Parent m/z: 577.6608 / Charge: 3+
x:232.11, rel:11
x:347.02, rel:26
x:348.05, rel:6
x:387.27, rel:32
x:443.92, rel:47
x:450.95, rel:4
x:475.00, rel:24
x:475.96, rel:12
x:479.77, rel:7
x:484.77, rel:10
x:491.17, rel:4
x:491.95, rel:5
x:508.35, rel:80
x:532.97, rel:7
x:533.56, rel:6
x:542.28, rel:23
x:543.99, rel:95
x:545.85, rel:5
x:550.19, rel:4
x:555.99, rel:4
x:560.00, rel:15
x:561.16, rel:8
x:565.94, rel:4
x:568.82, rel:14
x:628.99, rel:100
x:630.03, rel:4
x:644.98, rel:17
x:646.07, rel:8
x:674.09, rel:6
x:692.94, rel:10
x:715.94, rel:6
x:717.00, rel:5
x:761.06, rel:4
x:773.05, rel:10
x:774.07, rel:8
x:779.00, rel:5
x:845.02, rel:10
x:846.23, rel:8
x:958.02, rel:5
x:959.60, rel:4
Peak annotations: y2 +GR 232.11; y3 +N(deam) 347.02; y4 +Q 475.00; y6 +AV 644.98; y7 +A 715.94; y8 +E 845.02; y9 +I 958.02; y9(2+) 479.77; b3 +(tmtpro)-LQQ 674.09; b4 +V 773.05; b4(2+) 387.27; b6(2+) +IE 508.35; b7(2+) +A 543.99; b9(2+) +AV 628.99; b10(2+) +Q 692.94; y5-H2O 555.99
Possible peptides:
1. (tmtpro)-LQQVIEAAVQN(deam)GR (prob. 0.85)
2. none of these (prob. 0.15)
Molecular formula: C68[13C]7H128N20[15N]2O24
Theoretical neutral mass: 1729.9647 Da
Mass error: -2.4 ppm
Explained intensity: 67%
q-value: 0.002
Precursor neutral mass: 1729.961 Da

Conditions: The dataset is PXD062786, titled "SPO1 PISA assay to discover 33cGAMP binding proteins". The biological material was derived from Bacillus phage SPO1. Conditions of this sample: material: phage-infected cell lysate; extract: soluble protein after heat treatment (PISA); multiplexed conditions: buffer control, 3′3′-cGAMP 200 µM, 3′3′-cGG 200 µM; heat gradient 48–58 °C. Digest: trypsin. These are CID spectra acquired on Orbitrap Eclipse. The fragment scans are low resolution (about ±0.5 m/z).